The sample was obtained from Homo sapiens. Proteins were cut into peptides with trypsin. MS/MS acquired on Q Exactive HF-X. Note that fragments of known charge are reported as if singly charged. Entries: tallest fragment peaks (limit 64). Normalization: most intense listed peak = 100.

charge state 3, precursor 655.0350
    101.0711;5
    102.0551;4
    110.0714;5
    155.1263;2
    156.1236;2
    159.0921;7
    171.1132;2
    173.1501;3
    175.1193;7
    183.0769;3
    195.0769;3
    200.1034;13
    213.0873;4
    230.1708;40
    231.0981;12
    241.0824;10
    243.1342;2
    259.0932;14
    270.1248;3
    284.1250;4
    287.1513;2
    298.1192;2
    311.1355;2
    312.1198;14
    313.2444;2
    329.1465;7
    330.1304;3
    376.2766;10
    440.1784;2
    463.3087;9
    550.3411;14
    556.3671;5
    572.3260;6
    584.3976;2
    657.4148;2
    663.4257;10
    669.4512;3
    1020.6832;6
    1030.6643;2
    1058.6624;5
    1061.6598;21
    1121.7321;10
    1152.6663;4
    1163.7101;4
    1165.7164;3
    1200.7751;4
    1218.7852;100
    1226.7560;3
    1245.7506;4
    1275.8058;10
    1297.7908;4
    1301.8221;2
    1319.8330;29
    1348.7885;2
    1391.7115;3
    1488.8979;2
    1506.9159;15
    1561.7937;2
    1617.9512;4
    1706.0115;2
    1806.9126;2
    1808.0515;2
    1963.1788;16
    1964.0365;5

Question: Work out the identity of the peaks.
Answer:
- 101.0711: immonium Q
- 102.0551: a1
- 159.0921: immonium W
- 200.1034: int. AQ
- 230.1708: whole tag
- 231.0981: a2
- 241.0824: b2-H2O
- 259.0932: b2
- 311.1355: int. EAQ-H2O
- 312.1198: b3-H2O
- 329.1465: int. EAQ
- 330.1304: b3
- 376.2766: y1
- 440.1784: b4-H2O
- 463.3087: y2
- 550.3411: y3
- 556.3671: int. PTK(tmt)
- 657.4148: int. TPTK(tmt)
- 663.4257: y4
- 669.4512: int. PTK(tmt)L
- 1020.6832: y5
- 1121.7321: y6
- 1200.7751: y7-H2O
- 1218.7852: y7
- 1301.8221: y8-H2O
- 1319.8330: y8
- 1488.8979: y9-NH3

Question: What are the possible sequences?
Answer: EEAQWTPTK(tmt)LSSK(tmt) (99%)

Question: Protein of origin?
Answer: Centrosomal protein of 170 kDa (CEP170, Q5SW79), residues 755 to 767.

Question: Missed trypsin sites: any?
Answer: It contains 1, located after K9.